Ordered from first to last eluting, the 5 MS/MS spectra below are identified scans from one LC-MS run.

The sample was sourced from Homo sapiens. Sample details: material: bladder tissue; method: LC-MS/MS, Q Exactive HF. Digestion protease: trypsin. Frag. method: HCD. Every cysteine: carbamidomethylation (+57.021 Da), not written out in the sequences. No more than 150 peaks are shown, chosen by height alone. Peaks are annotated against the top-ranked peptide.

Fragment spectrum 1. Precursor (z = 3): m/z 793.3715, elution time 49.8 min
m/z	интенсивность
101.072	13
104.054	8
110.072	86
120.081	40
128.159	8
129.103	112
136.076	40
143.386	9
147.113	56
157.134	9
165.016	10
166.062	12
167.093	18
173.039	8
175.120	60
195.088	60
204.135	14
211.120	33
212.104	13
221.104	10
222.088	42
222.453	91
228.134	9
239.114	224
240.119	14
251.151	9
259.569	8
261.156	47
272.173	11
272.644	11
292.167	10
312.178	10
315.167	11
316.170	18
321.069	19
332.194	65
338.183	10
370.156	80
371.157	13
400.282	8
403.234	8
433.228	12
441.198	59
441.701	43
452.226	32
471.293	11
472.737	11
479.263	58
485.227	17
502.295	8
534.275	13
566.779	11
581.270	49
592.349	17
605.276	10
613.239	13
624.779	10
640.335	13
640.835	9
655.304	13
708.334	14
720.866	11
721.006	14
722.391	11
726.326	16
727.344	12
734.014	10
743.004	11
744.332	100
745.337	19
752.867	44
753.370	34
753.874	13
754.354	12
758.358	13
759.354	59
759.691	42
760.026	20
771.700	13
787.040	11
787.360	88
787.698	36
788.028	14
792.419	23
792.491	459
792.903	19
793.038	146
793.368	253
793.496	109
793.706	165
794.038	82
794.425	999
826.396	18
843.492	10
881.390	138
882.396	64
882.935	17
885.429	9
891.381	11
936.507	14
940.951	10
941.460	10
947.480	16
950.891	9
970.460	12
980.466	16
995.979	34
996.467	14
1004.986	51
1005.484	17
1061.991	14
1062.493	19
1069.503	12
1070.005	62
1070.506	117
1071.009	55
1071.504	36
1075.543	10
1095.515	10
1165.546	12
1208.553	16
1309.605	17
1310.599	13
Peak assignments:
175.120: y1 +R
338.183: y2 +Y
452.226: y3 +N
581.270: y4 +E
744.332: y5 +Y
881.390: y6 +H
441.198: y6++
980.466: y7 +V
1208.553: y9 +NN
1309.605: y10 +T
655.304: y10++
826.396: y13++ +KDV
882.935: y14++ +L
1070.005: y17++ +MQD
759.354: y18+++ +H
239.114: b2 +TH
370.156: b3 +M
613.239: b5 +QD
726.326: b6 +L
485.227: b8++ +KD
995.979: y16-NH3++
221.104: b2-H2O
211.120: a2
787.040: precursor-H2O+++
787.360: precursor-NH3+++
793.038: precursor+++
315.167: VTN internal
101.072: immonium Q
104.054: immonium M
110.072: immonium H
136.076: immonium Y
240.119: b2 iso1
371.157: b3 iso1
441.701: y6++ iso1
745.337: y5 iso1
759.691: y18+++ iso1
760.026: y18+++ iso2
787.698: precursor-NH3+++ iso1
788.028: precursor-NH3+++ iso2
793.368: precursor+++ iso1
793.706: precursor+++ iso2
794.038: precursor+++ iso3
882.396: y6 iso1
1070.506: y17++ iso1
1071.009: y17++ iso2
1071.504: y17++ iso3
1310.599: y10 iso1
Best match: THMQDLKDVTNNVHYENYR via the M+1 peak
Estimated confidence: 0.90
Chemical formula: C101H153N31O34S
Order taken from the database: Q4-D5, K7-D8

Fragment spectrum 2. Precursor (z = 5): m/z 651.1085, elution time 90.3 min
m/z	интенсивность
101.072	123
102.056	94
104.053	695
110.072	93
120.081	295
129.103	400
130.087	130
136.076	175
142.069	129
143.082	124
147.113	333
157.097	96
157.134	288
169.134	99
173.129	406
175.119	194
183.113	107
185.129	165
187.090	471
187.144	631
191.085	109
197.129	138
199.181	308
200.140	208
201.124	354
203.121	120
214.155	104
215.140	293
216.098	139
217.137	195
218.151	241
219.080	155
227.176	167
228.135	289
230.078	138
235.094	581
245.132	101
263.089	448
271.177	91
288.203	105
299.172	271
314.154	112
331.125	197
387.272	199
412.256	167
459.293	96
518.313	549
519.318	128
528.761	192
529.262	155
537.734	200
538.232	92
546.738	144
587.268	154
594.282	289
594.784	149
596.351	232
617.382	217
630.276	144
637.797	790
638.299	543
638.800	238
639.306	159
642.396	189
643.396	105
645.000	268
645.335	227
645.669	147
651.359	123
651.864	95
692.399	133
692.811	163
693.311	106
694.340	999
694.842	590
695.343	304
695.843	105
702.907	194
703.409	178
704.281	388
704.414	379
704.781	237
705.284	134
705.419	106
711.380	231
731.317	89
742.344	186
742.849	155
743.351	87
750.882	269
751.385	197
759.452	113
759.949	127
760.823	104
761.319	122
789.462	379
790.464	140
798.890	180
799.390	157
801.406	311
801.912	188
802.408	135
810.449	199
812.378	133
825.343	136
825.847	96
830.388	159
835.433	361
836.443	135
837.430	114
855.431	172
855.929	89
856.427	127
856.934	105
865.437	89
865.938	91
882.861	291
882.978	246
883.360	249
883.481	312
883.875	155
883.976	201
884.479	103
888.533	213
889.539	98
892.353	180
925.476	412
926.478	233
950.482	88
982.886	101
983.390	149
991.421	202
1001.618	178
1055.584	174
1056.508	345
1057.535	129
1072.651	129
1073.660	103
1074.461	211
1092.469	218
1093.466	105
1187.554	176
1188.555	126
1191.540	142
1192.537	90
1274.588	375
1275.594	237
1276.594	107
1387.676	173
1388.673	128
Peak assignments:
147.113: y1 +K
218.151: y2 +A
459.293: y4 +QI
596.351: y5 +H
711.380: y6 +D
810.449: y7 +V
925.476: y8 +D
1056.508: y9 +M
528.761: y9++
1187.554: y10 +M
594.282: y10++
1274.588: y11 +S
637.797: y11++
1387.676: y12 +L
694.340: y12++
750.882: y13++ +I
801.406: y14++ +T
865.437: y16++ +GA
263.089: b2 +MM
892.353: b8
991.421: b9 +V
1092.469: b10 +T
546.738: b10++
1191.540: b11 +V
129.103: y1-H2O
130.087: y1-NH3
200.140: y2-H2O
201.124: y2-NH3
587.268: b5-H2O
1074.461: b10-H2O
537.734: b10-H2O++
235.094: a2
157.134: IA-CO internal
185.129: IA internal
187.144: TI-CO internal
191.085: SM-CO internal
197.129: TI-H2O internal
199.181: IL-CO internal
215.140: TI internal
216.098: TN internal
219.080: SM internal
227.176: IL internal
230.078: ND internal
331.125: TND internal
101.072: immonium Q
104.053: immonium M
110.072: immonium H
529.262: y9++ iso1
538.232: b10-H2O++ iso1
594.784: y10++ iso1
638.299: y11++ iso1
638.800: y11++ iso2
639.306: y11++ iso3
694.842: y12++ iso1
695.343: y12++ iso2
695.843: y12++ iso3
751.385: y13++ iso1
801.912: y14++ iso1
802.408: y14++ iso2
865.938: y16++ iso1
926.478: y8 iso1
1093.466: b10 iso1
1188.555: y10 iso1
1192.537: b11 iso1
1275.594: y11 iso1
1276.594: y11 iso2
1388.673: y12 iso1
Best match: MMVDKDGDVTVTNDGATILSMMDVDHQIAK via the M+1 peak
Estimated confidence: 0.90
Chemical formula: C134H224N36O49S4
Order taken from the database: V3-D8, T12-D14, G15-A16, Q27-I28

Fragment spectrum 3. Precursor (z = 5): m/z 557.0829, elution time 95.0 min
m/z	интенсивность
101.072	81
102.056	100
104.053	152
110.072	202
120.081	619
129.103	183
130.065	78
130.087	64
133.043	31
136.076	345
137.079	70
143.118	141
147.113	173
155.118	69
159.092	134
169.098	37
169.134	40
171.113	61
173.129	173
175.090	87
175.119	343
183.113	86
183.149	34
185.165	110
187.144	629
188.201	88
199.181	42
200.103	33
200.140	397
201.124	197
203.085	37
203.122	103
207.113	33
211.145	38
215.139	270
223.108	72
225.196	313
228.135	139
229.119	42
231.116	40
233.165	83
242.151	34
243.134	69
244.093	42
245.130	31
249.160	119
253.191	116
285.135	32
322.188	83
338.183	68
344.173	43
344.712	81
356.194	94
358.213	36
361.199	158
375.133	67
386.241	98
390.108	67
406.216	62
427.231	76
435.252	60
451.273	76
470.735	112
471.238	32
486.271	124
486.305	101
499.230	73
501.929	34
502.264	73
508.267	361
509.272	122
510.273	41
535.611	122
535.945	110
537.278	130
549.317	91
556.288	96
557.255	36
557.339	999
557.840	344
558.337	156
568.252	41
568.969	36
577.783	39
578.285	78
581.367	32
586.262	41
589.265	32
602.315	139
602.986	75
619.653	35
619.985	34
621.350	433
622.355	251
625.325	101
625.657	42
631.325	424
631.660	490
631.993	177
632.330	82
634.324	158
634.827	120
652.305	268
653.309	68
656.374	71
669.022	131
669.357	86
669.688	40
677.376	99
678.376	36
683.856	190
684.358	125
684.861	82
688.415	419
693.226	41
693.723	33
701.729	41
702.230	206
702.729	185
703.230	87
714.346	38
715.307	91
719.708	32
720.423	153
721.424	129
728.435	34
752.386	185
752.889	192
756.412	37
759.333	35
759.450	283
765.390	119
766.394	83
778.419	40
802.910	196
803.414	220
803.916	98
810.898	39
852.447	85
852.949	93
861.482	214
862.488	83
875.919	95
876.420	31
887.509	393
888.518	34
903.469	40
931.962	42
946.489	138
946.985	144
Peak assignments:
175.119: y1 +R
406.216: y6++
470.735: y7++ +E
577.783: y9++ +VD
634.324: y10++ +I
683.856: y11++ +V
752.386: y12++ +H
501.929: y12+++
802.910: y13++ +T
535.611: y13+++
852.447: y14++ +V
602.315: y15+++ +T
946.489: y16++ +S
631.325: y16+++
669.022: y17+++ +L
215.139: b2 +TL
589.265: b6
625.325: y10-H2O++
759.333: b8-H2O
187.144: a2
244.093: AGD internal
338.183: VTH internal
375.133: MAGD internal
102.056: immonium E
104.053: immonium M
110.072: immonium H
471.238: y7++ iso1
535.945: y13+++ iso1
631.660: y16+++ iso1
631.993: y16+++ iso2
632.330: y16+++ iso3
634.827: y10++ iso1
669.357: y17+++ iso1
669.688: y17+++ iso2
684.358: y11++ iso1
684.861: y11++ iso2
752.889: y12++ iso1
803.414: y13++ iso1
803.916: y13++ iso2
852.949: y14++ iso1
946.985: y16++ iso1
Best match: TLMAGDSTLSTVTHVIVDEVHERDR
Estimated confidence: 0.99
Chemical formula: C116H193N35O42S
Order taken from the database: T1-L2, M3-D6, S7-T8, V17-D18, V20-D24

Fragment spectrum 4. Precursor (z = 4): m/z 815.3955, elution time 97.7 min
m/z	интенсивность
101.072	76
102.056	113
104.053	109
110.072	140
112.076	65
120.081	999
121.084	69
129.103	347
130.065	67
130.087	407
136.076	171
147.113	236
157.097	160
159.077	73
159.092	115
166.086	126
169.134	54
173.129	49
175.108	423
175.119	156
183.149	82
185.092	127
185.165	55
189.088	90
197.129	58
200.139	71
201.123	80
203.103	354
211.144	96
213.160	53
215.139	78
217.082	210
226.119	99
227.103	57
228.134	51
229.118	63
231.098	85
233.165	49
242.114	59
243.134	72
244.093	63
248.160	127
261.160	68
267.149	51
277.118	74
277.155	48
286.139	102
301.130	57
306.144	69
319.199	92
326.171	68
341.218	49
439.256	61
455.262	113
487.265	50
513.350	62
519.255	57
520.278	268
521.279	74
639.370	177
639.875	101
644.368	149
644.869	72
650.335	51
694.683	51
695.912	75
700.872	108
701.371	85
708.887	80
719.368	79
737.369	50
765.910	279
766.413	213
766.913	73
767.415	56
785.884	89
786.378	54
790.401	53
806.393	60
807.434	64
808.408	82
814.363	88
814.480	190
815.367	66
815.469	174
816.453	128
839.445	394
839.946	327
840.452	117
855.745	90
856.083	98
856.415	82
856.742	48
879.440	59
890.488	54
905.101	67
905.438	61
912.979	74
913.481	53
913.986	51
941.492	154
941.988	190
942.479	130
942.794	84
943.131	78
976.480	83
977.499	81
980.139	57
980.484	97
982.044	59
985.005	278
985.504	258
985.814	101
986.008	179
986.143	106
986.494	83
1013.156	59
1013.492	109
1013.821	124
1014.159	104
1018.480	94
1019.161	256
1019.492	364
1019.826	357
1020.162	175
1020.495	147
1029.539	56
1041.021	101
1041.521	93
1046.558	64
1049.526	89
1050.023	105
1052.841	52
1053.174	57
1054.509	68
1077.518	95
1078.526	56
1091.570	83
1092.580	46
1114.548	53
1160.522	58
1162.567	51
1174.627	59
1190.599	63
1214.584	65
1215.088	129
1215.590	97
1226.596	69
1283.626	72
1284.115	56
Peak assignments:
147.113: y1 +K
248.160: y2 +T
319.199: y3 +A
644.368: y12++
708.887: y13++ +E
765.910: y14++ +N
839.445: y15++ +F
912.979: y16++ +F
941.492: y17++ +G
985.005: y18++ +S
1049.526: y19++ +E
1214.584: y22++ +SNE
855.745: y23+++ +H
1019.161: y27+++
1052.841: y28+++ +T
203.103: b2 +TT
1160.522: b10
129.103: y1-H2O
130.087: y1-NH3
201.123: y4-NH3++
1041.021: y19-NH3++
185.092: b2-H2O
286.139: b3-H2O
175.108: a2
189.088: ES-CO internal
215.139: EL-CO internal
217.082: ES internal
231.098: TE internal
233.165: LF-CO internal
243.134: EL internal
244.093: NE internal
261.160: LF internal
102.056: immonium E
110.072: immonium H
120.081: immonium F
121.084: immonium F iso1
644.869: y12++ iso1
766.413: y14++ iso1
766.913: y14++ iso2
767.415: y14++ iso3
839.946: y15++ iso1
840.452: y15++ iso2
856.083: y23+++ iso1
856.415: y23+++ iso2
856.742: y23+++ iso3
913.481: y16++ iso1
913.986: y16++ iso2
941.988: y17++ iso1
985.504: y18++ iso1
986.008: y18++ iso2
1019.492: y27+++ iso1
1019.826: y27+++ iso2
1020.162: y27+++ iso3
1041.521: y19-NH3++ iso1
1050.023: y19++ iso1
1053.174: y28+++ iso1
1215.088: y22++ iso1
1215.590: y22++ iso2
Best match: TTTELFHSNEESGFFNELEALRAESVATK via the M+1 peak
Estimated confidence: 0.90
Chemical formula: C142H217N37O51
Order taken from the database: T3-F6, S8-E10, L18-V26

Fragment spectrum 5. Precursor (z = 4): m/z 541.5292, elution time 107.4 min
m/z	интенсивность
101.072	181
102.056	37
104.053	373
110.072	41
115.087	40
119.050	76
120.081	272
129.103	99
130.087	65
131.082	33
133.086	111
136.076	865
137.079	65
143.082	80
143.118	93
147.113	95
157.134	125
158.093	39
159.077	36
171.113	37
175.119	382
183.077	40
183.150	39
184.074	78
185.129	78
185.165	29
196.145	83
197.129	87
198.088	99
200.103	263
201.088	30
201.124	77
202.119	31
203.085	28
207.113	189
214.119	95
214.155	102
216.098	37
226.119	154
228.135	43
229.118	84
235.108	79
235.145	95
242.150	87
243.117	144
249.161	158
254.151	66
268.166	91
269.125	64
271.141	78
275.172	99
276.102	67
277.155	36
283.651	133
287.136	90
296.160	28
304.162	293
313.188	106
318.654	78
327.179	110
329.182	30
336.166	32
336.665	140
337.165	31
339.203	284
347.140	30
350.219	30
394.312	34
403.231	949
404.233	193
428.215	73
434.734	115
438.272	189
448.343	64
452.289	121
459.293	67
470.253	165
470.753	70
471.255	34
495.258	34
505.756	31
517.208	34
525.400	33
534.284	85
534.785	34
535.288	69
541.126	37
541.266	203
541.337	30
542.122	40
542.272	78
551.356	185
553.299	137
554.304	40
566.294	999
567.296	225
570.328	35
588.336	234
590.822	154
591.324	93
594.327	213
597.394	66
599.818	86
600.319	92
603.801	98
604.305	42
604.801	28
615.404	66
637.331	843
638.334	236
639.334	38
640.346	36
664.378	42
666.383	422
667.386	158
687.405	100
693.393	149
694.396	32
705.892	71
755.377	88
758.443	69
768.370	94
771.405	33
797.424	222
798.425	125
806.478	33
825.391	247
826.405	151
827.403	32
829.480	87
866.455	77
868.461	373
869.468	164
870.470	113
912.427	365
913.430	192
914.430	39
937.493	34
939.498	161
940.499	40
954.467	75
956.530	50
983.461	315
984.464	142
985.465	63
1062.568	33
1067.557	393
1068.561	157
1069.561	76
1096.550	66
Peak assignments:
175.119: y1 +R
304.162: y2 +E
403.231: y3 +V
202.119: y3++
566.294: y4 +Y
283.651: y4++
637.331: y5 +A
768.370: y6 +M
825.391: y7 +G
912.427: y8 +S
983.461: y9 +A
1096.550: y10 +I
339.203: b3 +LPQ
452.289: b4 +L
551.356: b5 +V
666.383: b6 +D
797.424: b7 +M
868.461: b8 +A
939.498: b9 +A
1067.557: b10 +Q
158.093: y1-NH3
287.136: y2-NH3
603.801: y11-H2O++
183.150: a2
115.087: AA-CO internal
131.082: AS-CO internal
143.082: AA internal
157.134: IA-CO internal
159.077: AS internal
185.129: IA internal
198.088: ASG-H2O internal
200.103: AQ internal
201.124: VE-CO internal
203.085: MA internal
207.113: AY-CO internal
214.155: QL-CO internal
216.098: ASG internal
226.119: PQ internal
229.118: VE internal
235.108: AY internal
242.150: QL internal
271.141: AAQ internal
276.102: SGM internal
313.188: AQI internal
329.182: IASG internal
347.140: ASGM internal
438.272: PQLV internal
553.299: PQLVD internal
101.072: immonium Q
102.056: immonium E
104.053: immonium M
136.076: immonium Y
137.079: immonium Y iso1
404.233: y3 iso1
554.304: PQLVD internal iso1
567.296: y4 iso1
604.305: y11-H2O++ iso1
638.334: y5 iso1
639.334: y5 iso2
667.386: b6 iso1
798.425: b7 iso1
869.468: b8 iso1
870.470: b8 iso2
913.430: y8 iso1
914.430: y8 iso2
940.499: b9 iso1
984.464: y9 iso1
985.465: y9 iso2
1068.561: b10 iso1
1069.561: b10 iso2
Best match: LPQLVDMAAQIASGMAYVER
Estimated confidence: 0.98
Chemical formula: C94H155N25O29S2
Order taken from the database: L1-Q3